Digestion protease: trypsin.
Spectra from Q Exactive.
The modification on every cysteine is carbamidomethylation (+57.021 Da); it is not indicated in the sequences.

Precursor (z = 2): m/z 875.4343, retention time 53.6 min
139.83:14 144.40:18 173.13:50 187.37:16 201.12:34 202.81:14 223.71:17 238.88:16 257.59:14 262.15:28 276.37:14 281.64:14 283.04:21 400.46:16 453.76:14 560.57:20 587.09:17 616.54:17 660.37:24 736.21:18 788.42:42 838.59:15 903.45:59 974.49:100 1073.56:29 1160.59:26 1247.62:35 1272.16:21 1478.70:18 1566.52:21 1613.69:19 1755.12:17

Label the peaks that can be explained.
mz,ion
262.15,y2 +SR
660.37,y6
788.42,y7 +Q
903.45,y8 +D
974.49,y9 +A
1073.56,y10 +V
1160.59,y11 +S
1247.62,y12 +S
1478.70,y15 +GSS
201.12,b2 +SL
173.13,a2

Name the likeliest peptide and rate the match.
- SLAGSSSSVADQGELVSR (confidence 99%)

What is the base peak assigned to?
It is y9 at m/z 974.49: the last 9 residues (ADQGELVSR), charge 1+.

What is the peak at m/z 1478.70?
At m/z 1478.70 the ion is y15, which denotes the last 15 residues (GSSSSVADQGELVSR), charge 1+.

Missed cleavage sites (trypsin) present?
No missed cleavages.

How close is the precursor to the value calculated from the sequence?
With a calculated m/z of 875.4343, the error comes to 0.0 ppm.